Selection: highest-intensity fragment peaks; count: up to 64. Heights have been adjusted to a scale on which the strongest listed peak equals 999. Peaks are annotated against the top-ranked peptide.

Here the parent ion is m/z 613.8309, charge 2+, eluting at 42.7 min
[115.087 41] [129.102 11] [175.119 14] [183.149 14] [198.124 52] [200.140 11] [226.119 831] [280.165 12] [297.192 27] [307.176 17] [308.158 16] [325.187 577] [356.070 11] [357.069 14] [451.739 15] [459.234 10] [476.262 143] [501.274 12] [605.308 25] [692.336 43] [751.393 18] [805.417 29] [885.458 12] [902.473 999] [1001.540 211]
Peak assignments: y(1) = 175.119; y(4) = 476.262; y(5) = 605.308; y(6) = 692.336; y(7) = 805.417; y(8) = 902.473; y(8)(2+) = 451.739; y(9) = 1001.540; y(9)(2+) = 501.274; b(2) = 226.119; b(3) = 325.187; b(7) = 751.393; y(4)-17 = 459.234; b(3)-18 = 307.176; b(3)-17 = 308.158; a(2) = 198.124; a(3) = 297.192
Candidate: PQVPLSEPGFR [secure, 99%]
Modifications: none | Molecular formula: C56H87N15O16 | Theoretical neutral mass: 1225.6455 Da | Matched intensity: 96% | Protein: Epidermal growth factor receptor kinase substrate 8-like protein 2 (EPS8L2, Q9H6S3) | Location: 226-236 | Order taken from the database: P1-Q2, P8-F10

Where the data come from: The sample was obtained from Homo sapiens. MS2 fragmentation method: HCD.